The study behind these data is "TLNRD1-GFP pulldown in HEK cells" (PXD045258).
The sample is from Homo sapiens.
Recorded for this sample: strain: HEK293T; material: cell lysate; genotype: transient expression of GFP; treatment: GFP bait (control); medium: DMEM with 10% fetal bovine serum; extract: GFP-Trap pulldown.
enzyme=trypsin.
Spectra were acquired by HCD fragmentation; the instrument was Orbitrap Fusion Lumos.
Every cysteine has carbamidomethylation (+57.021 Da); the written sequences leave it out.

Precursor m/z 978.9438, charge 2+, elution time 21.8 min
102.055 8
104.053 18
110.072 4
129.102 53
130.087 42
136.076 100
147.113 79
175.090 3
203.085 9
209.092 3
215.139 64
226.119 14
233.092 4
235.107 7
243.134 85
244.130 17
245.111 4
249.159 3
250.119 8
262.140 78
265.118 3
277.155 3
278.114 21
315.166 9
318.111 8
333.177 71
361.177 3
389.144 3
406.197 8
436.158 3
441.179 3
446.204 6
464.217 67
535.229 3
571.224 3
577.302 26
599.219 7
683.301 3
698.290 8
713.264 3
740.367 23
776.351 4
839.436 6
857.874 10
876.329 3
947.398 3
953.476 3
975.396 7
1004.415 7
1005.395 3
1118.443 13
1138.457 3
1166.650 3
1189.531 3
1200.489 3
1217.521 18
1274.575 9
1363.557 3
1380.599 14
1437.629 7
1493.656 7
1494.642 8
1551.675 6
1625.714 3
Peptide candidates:
1. LEYNYN(-17.03)SHNVYIMADK (likely, 70%)
Observed mass: 1955.873 Da
Ion assignments: 136.076 (imm. Y), 243.134 (b_2), 147.113 (y_1), 262.140 (y_2), 333.177 (y_3), 464.217 (y_4), 215.139 (a_2), 129.102 (y_1-H2O), 130.087 (y_1-NH3), 577.302 (y_5), 740.367 (y_6), 278.114 (YN internal), 1217.521 (b_10), 104.053 (imm. M), 244.130 (y_2-H2O), 1380.599 (b_11), 1118.443 (b_9), 857.874 (y_14^2), 315.166 (y_3-H2O), 1274.575 (y_11), 203.085 (MA internal), 250.119 (YN-CO internal), 318.111 (MAD internal), 102.055 (imm. E), 406.197 (b_3), 1437.629 (y_12), 1493.656 (b_12), 1004.415 (b_8), 446.204 (y_4-H2O), 1551.675 (y_13), 839.436 (y_7), 110.072 (imm. H), 776.351 (y_13^2), 245.111 (y_2-NH3), 1200.489 (b_10-NH3), 1363.557 (b_11-NH3), 249.159 (YI-CO internal), 277.155 (YI internal), 175.090 (MA-CO internal), 436.158 (N(-17.03)SHN internal), 953.476 (y_8), 441.179 (YNY internal), 683.301 (b_5), 1189.531 (a_10)